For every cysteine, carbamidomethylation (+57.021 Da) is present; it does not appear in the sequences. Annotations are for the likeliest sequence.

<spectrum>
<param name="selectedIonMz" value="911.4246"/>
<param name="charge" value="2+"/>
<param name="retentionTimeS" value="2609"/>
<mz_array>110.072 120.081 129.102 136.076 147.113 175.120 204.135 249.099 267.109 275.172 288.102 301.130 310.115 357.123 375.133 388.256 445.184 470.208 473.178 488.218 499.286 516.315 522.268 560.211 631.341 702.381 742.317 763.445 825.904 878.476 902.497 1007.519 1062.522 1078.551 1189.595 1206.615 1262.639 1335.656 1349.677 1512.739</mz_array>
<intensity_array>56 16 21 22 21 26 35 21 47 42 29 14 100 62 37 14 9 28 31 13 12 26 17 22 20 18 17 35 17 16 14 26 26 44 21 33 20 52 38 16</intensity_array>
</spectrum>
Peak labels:
- 147.113: y1
- 204.135: y2
- 275.172: y3
- 388.256: y4
- 516.315: y5
- 631.341: y6
- 702.381: y7
- 902.497: y9
- 1062.522: y10
- 1262.639: y12
- 1349.677: y13
- 1512.739: y14
- 310.115: b2
- 473.178: b3
- 560.211: b4
- 129.102: y1-H2O
- 499.286: y5-NH3
- 742.317: b6-H2O
- 445.184: a3
- 301.130: internal-HY
- 110.072: immonium H
- 136.076: immonium Y
Putative peptide: (+43.01)-EHYSSLCSLADQLAGK
Estimated confidence: 0.80
Not ruled out: another sequence or form (0.20)
Precursor neutral mass: 1820.835 Da

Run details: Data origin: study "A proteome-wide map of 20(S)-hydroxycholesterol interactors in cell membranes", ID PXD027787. Sample source (organism): Mus musculus. Biotinylated probe pulldowns from NIH3T3 cell lysates; on-bead reduction, alkylation and trypsin digestion; C18 stage-tip desalting; TMT6/TMT10 labelling or label-free; Orbitrap Eclipse with real-time search and Q Exactive HF. The sample: strain: NIH3T3; material: cell lysate; extract: biotinylated 20(S)-hydroxycholesterol probe pulldown. The peptides result from digestion with trypsin. The fragmentation method was HCD.